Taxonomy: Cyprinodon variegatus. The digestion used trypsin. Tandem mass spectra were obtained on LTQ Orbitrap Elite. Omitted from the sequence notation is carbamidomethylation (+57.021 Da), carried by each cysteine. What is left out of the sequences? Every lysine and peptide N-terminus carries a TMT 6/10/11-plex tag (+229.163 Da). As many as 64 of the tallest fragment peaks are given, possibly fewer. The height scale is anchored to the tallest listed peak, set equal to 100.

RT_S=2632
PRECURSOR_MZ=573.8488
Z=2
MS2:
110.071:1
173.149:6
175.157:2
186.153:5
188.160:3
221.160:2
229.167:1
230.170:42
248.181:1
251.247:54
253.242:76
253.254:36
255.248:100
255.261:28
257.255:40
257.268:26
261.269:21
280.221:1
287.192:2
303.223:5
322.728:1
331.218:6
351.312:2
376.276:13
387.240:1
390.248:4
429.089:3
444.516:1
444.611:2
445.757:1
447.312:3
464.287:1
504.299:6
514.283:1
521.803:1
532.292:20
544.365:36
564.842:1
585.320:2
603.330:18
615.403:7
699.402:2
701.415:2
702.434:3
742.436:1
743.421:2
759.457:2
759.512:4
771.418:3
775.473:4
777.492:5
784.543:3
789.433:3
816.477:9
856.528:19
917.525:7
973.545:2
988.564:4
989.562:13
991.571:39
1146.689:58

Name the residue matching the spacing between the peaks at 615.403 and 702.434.
The distance between the peaks is 87.031, which fits the residue mass of serine (S), 87.032.

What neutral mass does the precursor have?
The expression (m/z − 1.00728) × 2 evaluates to 1145.683 Da.

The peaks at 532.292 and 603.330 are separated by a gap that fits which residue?
That is a gap of 71.038, so it matches alanine (A) (residue mass 71.037).

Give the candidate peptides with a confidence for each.
TGGSAPAK
Assignment confidence: firm

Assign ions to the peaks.
230.170,whole tag
303.223,a1
331.218,b1
376.276,y1
447.312,y2
504.299,a4
514.283,b4-H2O
532.292,b4
544.365,y3
564.842,parent-H2O++
585.320,b5-H2O
603.330,b5
615.403,y4
702.434,y5
742.436,y6-NH3
743.421,a7
759.457,y6
771.418,b7
816.477,y7
1146.689,parent

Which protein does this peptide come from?
High mobility group protein B1-like (A0A3Q2CZM1), residues 167 to 174.

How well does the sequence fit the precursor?
Computed m/z 573.8478, giving +1.8 ppm error.